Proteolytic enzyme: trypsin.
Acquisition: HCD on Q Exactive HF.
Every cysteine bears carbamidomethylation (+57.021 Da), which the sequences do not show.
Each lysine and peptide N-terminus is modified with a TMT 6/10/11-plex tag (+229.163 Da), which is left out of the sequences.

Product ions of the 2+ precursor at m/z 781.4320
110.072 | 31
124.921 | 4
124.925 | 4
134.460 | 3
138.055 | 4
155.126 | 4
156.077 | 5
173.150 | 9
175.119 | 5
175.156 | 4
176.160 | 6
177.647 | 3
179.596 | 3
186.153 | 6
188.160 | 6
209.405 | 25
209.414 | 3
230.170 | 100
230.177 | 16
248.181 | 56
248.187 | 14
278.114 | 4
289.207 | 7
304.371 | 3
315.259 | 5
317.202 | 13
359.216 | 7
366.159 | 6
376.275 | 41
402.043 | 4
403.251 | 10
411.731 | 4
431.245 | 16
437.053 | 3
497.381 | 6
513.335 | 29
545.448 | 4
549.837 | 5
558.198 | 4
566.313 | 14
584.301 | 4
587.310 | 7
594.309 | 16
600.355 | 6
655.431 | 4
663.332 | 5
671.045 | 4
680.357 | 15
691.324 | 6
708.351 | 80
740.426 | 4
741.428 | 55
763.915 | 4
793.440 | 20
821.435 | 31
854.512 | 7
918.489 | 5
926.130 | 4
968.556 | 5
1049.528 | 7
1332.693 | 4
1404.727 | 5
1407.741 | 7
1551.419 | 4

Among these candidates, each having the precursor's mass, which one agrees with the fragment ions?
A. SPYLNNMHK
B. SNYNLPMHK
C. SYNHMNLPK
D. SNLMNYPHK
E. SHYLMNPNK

Option B. Totals of matched b and y ions: 5 for A, 13 for B, 4 for C, 6 for D and 2 for E.

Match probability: 99%
Peaks accounted for: {"y(1)": 376.275, "y(2)": 513.335, "y(4)": 741.428, "y(5)": 854.512, "y(6)": 968.556, "y(7)(2+)": 566.313, "b(1)": 317.202, "b(2)": 431.245, "b(3)": 594.309, "b(4)": 708.351, "b(5)": 821.435, "b(6)": 918.489, "b(7)": 1049.528, "b(4)-17": 691.324, "a(1)": 289.207, "a(2)": 403.251, "a(4)": 680.357, "a(5)": 793.440, "int(NY)": 278.114, "int(PMH)": 366.159, "Imm-H": 110.072, "cleaved tag": 230.170}